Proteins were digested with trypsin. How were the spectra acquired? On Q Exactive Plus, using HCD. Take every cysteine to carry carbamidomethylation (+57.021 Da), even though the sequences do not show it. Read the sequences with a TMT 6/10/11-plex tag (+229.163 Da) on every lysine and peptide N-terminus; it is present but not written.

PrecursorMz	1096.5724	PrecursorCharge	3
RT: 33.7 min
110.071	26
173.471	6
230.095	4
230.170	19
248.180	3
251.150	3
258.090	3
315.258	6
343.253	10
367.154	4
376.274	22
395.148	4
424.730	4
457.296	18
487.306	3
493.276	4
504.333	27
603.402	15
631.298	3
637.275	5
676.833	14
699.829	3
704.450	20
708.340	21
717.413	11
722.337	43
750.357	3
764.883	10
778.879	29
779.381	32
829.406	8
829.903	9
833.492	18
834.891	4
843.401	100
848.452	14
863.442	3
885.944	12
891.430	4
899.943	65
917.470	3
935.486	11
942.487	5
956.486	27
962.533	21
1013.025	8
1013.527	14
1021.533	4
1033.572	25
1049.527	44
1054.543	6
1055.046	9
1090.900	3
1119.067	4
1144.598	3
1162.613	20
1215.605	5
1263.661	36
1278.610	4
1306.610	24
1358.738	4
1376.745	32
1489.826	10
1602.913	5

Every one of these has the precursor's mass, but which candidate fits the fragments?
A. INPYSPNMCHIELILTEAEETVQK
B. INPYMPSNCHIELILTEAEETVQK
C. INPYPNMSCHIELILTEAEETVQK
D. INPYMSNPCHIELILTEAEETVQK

D (INPYMSNPCHIELILTEAEETVQK). b and y ions matched in the spectrum: 22 for A, 23 for B, 22 for C and 25 for D.

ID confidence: very strong, 99%
Peak identities: 110.071 H immonium; 230.095 internal PC-CO; 230.170 whole tag; 251.150 internal HI; 258.090 internal PC; 315.258 a1+; 343.253 b1+; 376.274 y1+; 395.148 internal PCH; 457.296 b2+; 487.306 y2-NH3+; 493.276 internal HIEL; 504.333 y2+; 603.402 y3+; 637.275 internal PCHIE; 704.450 y4+; 717.413 b4+; 722.337 b10++; 750.357 internal PCHIEL; 778.879 b11++; 779.381 b11++ isotope; 833.492 y5+; 834.891 b12-NH3++; 843.401 b12++; 848.452 b5+; 891.430 b13-NH3++; 899.943 b13++; 917.470 b6-H2O+; 935.486 b6+; 956.486 b14++; 962.533 y6+; 1013.025 b15++; 1013.527 b15++ isotope; 1021.533 a7+; 1033.572 y7+; 1049.527 b7+; 1054.543 b16-H2O++; 1055.046 b16-NH3++; 1090.900 prec-NH3+++; 1119.067 b17-H2O++; 1144.598 y8-H2O+; 1162.613 y8+; 1263.661 y9+; 1278.610 a9+; 1306.610 b9+; 1358.738 y10-H2O+; 1376.745 y10+; 1489.826 y11+; 1602.913 y12+